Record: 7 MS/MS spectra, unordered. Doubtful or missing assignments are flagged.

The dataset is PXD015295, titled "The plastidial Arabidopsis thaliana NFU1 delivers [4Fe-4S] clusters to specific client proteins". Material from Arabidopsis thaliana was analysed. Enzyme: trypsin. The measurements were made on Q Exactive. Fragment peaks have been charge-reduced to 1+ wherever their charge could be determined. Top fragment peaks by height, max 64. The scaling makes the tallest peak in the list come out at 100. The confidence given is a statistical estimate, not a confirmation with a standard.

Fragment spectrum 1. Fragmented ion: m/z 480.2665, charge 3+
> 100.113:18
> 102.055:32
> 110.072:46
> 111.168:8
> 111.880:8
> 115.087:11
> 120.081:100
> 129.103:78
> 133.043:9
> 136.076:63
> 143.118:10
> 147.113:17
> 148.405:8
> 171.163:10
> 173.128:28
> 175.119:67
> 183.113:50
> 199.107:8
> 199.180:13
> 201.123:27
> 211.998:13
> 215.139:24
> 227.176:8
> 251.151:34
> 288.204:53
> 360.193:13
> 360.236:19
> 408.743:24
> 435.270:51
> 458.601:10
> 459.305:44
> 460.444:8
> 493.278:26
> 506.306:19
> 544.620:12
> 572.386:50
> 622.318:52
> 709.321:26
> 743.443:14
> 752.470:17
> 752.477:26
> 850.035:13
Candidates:
- HLELEPM[+15.9949]IVGRK picked at isotope +1 (secure)
Explained intensity: 40%; Order not fixed by the main ion series: H1-L2, E3-L4, G10-R11
Fragment assignments:
> 100.113:18 [?]
> 102.055:32 [imm(E)]
> 110.072:46 [imm(H)]
> 111.168:8 [?]
> 111.880:8 [?]
> 115.087:11 [?]
> 120.081:100 [?]
> 129.103:78 [y1-H2O]
> 133.043:9 [?]
> 136.076:63 [?]
> 143.118:10 [?]
> 147.113:17 [y1]
> 148.405:8 [?]
> 171.163:10 [?]
> 173.128:28 [?]
> 175.119:67 [?]
> 183.113:50 [?]
> 199.107:8 [?]
> 199.180:13 [?]
> 201.123:27 [?]
> 211.998:13 [?]
> 215.139:24 [?]
> 227.176:8 [?]
> 251.151:34 [b2]
> 288.204:53 [?]
> 360.193:13 [b6++]
> 360.236:19 [y3]
> 408.743:24 [y7++]
> 435.270:51 [?]
> 458.601:10 [p-CH4SO+++]
> 459.305:44 [y4]
> 460.444:8 [?]
> 493.278:26 [b4]
> 506.306:19 [?]
> 544.620:12 [?]
> 572.386:50 [y5]
> 622.318:52 [b5]
> 709.321:26 [?]
> 743.443:14 [?]
> 752.470:17 [?]
> 752.477:26 [y7-CH4SO]
> 850.035:13 [?]

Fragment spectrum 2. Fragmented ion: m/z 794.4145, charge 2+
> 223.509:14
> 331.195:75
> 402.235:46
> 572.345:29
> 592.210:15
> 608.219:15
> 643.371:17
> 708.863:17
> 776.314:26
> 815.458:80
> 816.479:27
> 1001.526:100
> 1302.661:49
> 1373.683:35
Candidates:
- ITASDVE[+57.0215]TAAGIAPSK (favoured)
Fragment assignments:
> 223.509:14 [?]
> 331.195:75 [y3]
> 402.235:46 [y4]
> 572.345:29 [y6]
> 592.210:15 [?]
> 608.219:15 [?]
> 643.371:17 [y7]
> 708.863:17 [?]
> 776.314:26 [?]
> 815.458:80 [y9]
> 816.479:27 [?]
> 1001.526:100 [y10]
> 1302.661:49 [y13]
> 1373.683:35 [y14]

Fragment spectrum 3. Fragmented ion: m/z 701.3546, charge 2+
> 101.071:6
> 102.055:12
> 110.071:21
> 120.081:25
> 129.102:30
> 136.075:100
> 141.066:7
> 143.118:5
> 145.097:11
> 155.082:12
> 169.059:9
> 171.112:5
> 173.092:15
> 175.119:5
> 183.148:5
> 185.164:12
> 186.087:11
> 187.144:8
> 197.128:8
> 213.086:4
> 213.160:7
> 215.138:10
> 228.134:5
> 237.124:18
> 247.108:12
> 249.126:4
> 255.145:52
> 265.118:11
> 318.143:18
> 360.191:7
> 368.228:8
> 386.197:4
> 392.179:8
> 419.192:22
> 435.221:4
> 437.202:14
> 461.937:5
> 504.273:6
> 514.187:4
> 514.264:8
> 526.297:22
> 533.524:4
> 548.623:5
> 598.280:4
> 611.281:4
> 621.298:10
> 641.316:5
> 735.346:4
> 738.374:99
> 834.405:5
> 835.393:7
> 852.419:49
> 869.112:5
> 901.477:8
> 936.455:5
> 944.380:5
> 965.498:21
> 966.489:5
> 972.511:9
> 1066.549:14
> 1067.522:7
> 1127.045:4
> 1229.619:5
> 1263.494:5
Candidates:
- ATYTLNPDGTIHV (secure)
Explained intensity: 68%; Order not fixed by the main ion series: A1-T2, P7-D8, G9-T10, H12-V13
Fragment assignments:
> 101.071:6 [?]
> 102.055:12 [?]
> 110.071:21 [imm(H)]
> 120.081:25 [?]
> 129.102:30 [?]
> 136.075:100 [imm(Y)]
> 141.066:7 [?]
> 143.118:5 [?]
> 145.097:11 [a2]
> 155.082:12 [b2-H2O]
> 169.059:9 [?]
> 171.112:5 [?]
> 173.092:15 [b2]
> 175.119:5 [?]
> 183.148:5 [?]
> 185.164:12 [?]
> 186.087:11 [?]
> 187.144:8 [internal TL-CO]
> 197.128:8 [internal TL-H2O]
> 213.086:4 [internal PD]
> 213.160:7 [?]
> 215.138:10 [internal TL]
> 228.134:5 [internal LN]
> 237.124:18 [internal TY-CO]
> 247.108:12 [internal TY-H2O]
> 249.126:4 [?]
> 255.145:52 [y2]
> 265.118:11 [internal TY]
> 318.143:18 [b3-H2O]
> 360.191:7 [?]
> 368.228:8 [y3]
> 386.197:4 [?]
> 392.179:8 [?]
> 419.192:22 [b4-H2O]
> 435.221:4 [?]
> 437.202:14 [b4]
> 461.937:5 [?]
> 504.273:6 [?]
> 514.187:4 [?]
> 514.264:8 [?]
> 526.297:22 [y5]
> 533.524:4 [?]
> 548.623:5 [?]
> 598.280:4 [?]
> 611.281:4 [?]
> 621.298:10 [internal PDGTIH]
> 641.316:5 [?]
> 735.346:4 [?]
> 738.374:99 [y7]
> 834.405:5 [y8-H2O]
> 835.393:7 [y8-NH3]
> 852.419:49 [y8]
> 869.112:5 [?]
> 901.477:8 [?]
> 936.455:5 [?]
> 944.380:5 [?]
> 965.498:21 [y9]
> 966.489:5 [?]
> 972.511:9 [?]
> 1066.549:14 [y10]
> 1067.522:7 [?]
> 1127.045:4 [?]
> 1229.619:5 [y11]
> 1263.494:5 [?]

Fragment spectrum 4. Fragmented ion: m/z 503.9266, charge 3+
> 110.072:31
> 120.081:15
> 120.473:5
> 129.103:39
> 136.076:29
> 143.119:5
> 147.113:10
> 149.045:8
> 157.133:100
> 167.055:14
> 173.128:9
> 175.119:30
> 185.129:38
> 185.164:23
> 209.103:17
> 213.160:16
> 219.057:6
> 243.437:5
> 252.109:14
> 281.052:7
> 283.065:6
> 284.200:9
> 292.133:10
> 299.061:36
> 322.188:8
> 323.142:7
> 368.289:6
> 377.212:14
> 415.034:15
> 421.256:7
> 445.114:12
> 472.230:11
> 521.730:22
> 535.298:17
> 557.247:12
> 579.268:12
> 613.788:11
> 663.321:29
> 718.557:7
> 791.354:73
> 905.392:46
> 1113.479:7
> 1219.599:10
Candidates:
- AIVIAHNPDSDTTR (secure)
Explained intensity: 64%; Taxon: Arabidopsis thaliana; Order not fixed by the main ion series: A1-I2, P8-D9, S10-D11
Fragment assignments:
> 110.072:31 [imm(H)]
> 120.081:15 [?]
> 120.473:5 [?]
> 129.103:39 [?]
> 136.076:29 [?]
> 143.119:5 [?]
> 147.113:10 [?]
> 149.045:8 [?]
> 157.133:100 [a2]
> 167.055:14 [?]
> 173.128:9 [?]
> 175.119:30 [y1]
> 185.129:38 [b2]
> 185.164:23 [internal IV-CO]
> 209.103:17 [internal AH]
> 213.160:16 [internal IV]
> 219.057:6 [?]
> 243.437:5 [?]
> 252.109:14 [internal HN]
> 281.052:7 [?]
> 283.065:6 [?]
> 284.200:9 [b3]
> 292.133:10 [?]
> 299.061:36 [?]
> 322.188:8 [internal IAH]
> 323.142:7 [?]
> 368.289:6 [?]
> 377.212:14 [y3]
> 415.034:15 [?]
> 421.256:7 [internal VIAH]
> 445.114:12 [?]
> 472.230:11 [?]
> 521.730:22 [y9++]
> 535.298:17 [?]
> 557.247:12 [y10++]
> 579.268:12 [y5]
> 613.788:11 [y11++]
> 663.321:29 [y12++]
> 718.557:7 [?]
> 791.354:73 [y7]
> 905.392:46 [y8]
> 1113.479:7 [y10]
> 1219.599:10 [?]

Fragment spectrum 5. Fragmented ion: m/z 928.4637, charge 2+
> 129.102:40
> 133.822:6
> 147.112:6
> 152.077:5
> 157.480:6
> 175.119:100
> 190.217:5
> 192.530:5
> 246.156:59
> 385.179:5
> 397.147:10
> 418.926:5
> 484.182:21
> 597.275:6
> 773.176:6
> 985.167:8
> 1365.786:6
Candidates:
- GIKPDNATFTTIISC[+47.9847]AR (uncertain)
Fragment assignments:
> 129.102:40 [?]
> 133.822:6 [?]
> 147.112:6 [?]
> 152.077:5 [?]
> 157.480:6 [?]
> 175.119:100 [y1]
> 190.217:5 [?]
> 192.530:5 [?]
> 246.156:59 [y2]
> 385.179:5 [?]
> 397.147:10 [y3]
> 418.926:5 [?]
> 484.182:21 [y4]
> 597.275:6 [?]
> 773.176:6 [?]
> 985.167:8 [?]
> 1365.786:6 [?]

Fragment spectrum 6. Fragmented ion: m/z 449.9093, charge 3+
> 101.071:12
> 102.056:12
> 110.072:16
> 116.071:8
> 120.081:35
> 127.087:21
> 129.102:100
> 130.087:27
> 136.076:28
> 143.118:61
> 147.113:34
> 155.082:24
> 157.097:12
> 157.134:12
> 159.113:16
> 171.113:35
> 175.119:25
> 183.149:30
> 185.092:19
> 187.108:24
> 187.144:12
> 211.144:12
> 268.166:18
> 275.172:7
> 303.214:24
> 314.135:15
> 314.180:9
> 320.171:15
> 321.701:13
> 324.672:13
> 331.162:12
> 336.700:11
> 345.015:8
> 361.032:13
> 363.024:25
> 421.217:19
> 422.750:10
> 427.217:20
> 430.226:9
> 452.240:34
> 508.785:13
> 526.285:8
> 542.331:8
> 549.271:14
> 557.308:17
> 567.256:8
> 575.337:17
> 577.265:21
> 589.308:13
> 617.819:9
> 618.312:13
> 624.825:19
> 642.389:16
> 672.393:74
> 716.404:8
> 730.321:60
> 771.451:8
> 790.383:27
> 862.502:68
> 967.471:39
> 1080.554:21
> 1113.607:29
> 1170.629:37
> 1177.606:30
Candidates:
- VSDKM[+15.9949]VPSELVK (probable)
Explained intensity: 26%; Order not fixed by the main ion series: D3-K4, S8-V11
Fragment assignments:
> 101.071:12 [?]
> 102.056:12 [imm(E)]
> 110.072:16 [?]
> 116.071:8 [?]
> 120.081:35 [?]
> 127.087:21 [?]
> 129.102:100 [y1-H2O]
> 130.087:27 [y1-NH3]
> 136.076:28 [?]
> 143.118:61 [?]
> 147.113:34 [y1]
> 155.082:24 [?]
> 157.097:12 [?]
> 157.134:12 [?]
> 159.113:16 [a2]
> 171.113:35 [?]
> 175.119:25 [?]
> 183.149:30 [?]
> 185.092:19 [?]
> 187.108:24 [b2]
> 187.144:12 [?]
> 211.144:12 [?]
> 268.166:18 [?]
> 275.172:7 [?]
> 303.214:24 [?]
> 314.135:15 [?]
> 314.180:9 [?]
> 320.171:15 [?]
> 321.701:13 [?]
> 324.672:13 [?]
> 331.162:12 [?]
> 336.700:11 [y6++]
> 345.015:8 [?]
> 361.032:13 [?]
> 363.024:25 [?]
> 421.217:19 [?]
> 422.750:10 [?]
> 427.217:20 [?]
> 430.226:9 [b4]
> 452.240:34 [?]
> 508.785:13 [?]
> 526.285:8 [?]
> 542.331:8 [?]
> 549.271:14 [a5]
> 557.308:17 [?]
> 567.256:8 [?]
> 575.337:17 [y5]
> 577.265:21 [b5]
> 589.308:13 [?]
> 617.819:9 [?]
> 618.312:13 [?]
> 624.825:19 [y11++]
> 642.389:16 [?]
> 672.393:74 [y6]
> 716.404:8 [?]
> 730.321:60 [?]
> 771.451:8 [?]
> 790.383:27 [?]
> 862.502:68 [?]
> 967.471:39 [?]
> 1080.554:21 [?]
> 1113.607:29 [?]
> 1170.629:37 [?]
> 1177.606:30 [?]

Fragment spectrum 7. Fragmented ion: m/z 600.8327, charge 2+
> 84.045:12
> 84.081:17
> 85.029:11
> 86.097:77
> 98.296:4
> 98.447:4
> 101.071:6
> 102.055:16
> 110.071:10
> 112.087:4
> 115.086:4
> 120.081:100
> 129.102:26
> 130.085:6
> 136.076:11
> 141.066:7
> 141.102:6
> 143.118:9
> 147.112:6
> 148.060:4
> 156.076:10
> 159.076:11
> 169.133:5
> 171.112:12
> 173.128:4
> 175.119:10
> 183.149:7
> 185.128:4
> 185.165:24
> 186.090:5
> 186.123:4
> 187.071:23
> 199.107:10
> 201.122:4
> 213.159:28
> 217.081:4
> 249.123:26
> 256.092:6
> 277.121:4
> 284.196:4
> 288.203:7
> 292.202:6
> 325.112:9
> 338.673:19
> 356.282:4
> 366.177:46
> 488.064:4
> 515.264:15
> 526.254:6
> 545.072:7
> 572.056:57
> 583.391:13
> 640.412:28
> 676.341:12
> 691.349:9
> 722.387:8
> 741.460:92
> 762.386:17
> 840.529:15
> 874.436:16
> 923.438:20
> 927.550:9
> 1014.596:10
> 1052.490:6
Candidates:
- GESSVTGPVVRL (secure)
Explained intensity: 32%; Order not fixed by the main ion series: G1-E2, P8-V10, R11-L12
Fragment assignments:
> 84.045:12 [imm(E-H2O)]
> 84.081:17 [?]
> 85.029:11 [?]
> 86.097:77 [imm(L/I)]
> 98.296:4 [?]
> 98.447:4 [?]
> 101.071:6 [?]
> 102.055:16 [imm(E)]
> 110.071:10 [?]
> 112.087:4 [imm(R-NH3)]
> 115.086:4 [?]
> 120.081:100 [?]
> 129.102:26 [?]
> 130.085:6 [?]
> 136.076:11 [?]
> 141.066:7 [?]
> 141.102:6 [?]
> 143.118:9 [?]
> 147.112:6 [?]
> 148.060:4 [?]
> 156.076:10 [?]
> 159.076:11 [a2]
> 169.133:5 [?]
> 171.112:12 [?]
> 173.128:4 [?]
> 175.119:10 [?]
> 183.149:7 [?]
> 185.128:4 [?]
> 185.165:24 [?]
> 186.090:5 [?]
> 186.123:4 [?]
> 187.071:23 [b2]
> 199.107:10 [?]
> 201.122:4 [?]
> 213.159:28 [?]
> 217.081:4 [?]
> 249.123:26 [?]
> 256.092:6 [b3-H2O]
> 277.121:4 [?]
> 284.196:4 [?]
> 288.203:7 [y2]
> 292.202:6 [?]
> 325.112:9 [?]
> 338.673:19 [?]
> 356.282:4 [?]
> 366.177:46 [?]
> 488.064:4 [?]
> 515.264:15 [?]
> 526.254:6 [?]
> 545.072:7 [?]
> 572.056:57 [?]
> 583.391:13 [y5]
> 640.412:28 [y6]
> 676.341:12 [?]
> 691.349:9 [?]
> 722.387:8 [?]
> 741.460:92 [y7]
> 762.386:17 [?]
> 840.529:15 [y8]
> 874.436:16 [?]
> 923.438:20 [?]
> 927.550:9 [?]
> 1014.596:10 [y10]
> 1052.490:6 [?]